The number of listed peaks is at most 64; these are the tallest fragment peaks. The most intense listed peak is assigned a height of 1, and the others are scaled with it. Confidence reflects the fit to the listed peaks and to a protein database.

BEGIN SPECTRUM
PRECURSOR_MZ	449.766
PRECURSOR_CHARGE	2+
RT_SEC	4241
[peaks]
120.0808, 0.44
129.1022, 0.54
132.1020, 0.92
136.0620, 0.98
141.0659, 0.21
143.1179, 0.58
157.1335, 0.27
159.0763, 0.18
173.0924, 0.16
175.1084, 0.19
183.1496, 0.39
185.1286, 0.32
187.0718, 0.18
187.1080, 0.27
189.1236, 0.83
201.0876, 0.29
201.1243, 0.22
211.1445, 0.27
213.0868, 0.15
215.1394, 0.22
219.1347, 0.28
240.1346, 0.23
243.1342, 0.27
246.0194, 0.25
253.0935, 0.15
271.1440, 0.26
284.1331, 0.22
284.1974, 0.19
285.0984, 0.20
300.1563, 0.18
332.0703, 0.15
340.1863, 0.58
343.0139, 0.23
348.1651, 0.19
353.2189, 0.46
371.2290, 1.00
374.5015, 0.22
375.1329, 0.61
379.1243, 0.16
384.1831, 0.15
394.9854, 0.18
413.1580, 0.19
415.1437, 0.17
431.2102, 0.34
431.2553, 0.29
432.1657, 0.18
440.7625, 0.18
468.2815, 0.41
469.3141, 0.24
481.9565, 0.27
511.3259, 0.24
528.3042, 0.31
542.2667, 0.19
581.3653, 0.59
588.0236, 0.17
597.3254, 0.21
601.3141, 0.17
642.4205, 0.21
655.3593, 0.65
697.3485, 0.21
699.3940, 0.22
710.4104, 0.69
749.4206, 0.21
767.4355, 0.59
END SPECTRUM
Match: KEIPIEGL, probability 95%
Modified residues: none
Elemental formula: C41H71N9O13
Matched intensity: 36%
Protein match: TP53-regulated inhibitor of apoptosis 1 (TRIAP1, O43715)
Protein positions: 55-62
Species: Homo sapiens
Observed mass: 897.517 Da
Fragment assignments: 371.2290 (b(3)), 132.1020 (y(1)), 189.1236 (y(2)), 710.4104 (b(6)), 767.4355 (b(7)), 581.3653 (b(5)), 340.1863 (int(EIP)), 353.2189 (b(3)-H2O), 468.2815 (b(4)), 528.3042 (y(5)), 431.2553 (y(4)), 240.1346 (b(2)-H2O), 749.4206 (b(7)-H2O), 440.7625 (precursor-H2O++), 300.1563 (y(3)-H2O)

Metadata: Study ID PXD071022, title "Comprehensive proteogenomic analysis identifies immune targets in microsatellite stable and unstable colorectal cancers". The sample was taken from Homo sapiens. Conditions of this sample: material: primary tumor tissue (colon); clinical group: colorectal adenocarcinoma; extract: HLA class I peptides (W6/32 immunoprecipitation). The peptides were analyzed without enzymatic digestion. Spectrometer: Orbitrap Ascend.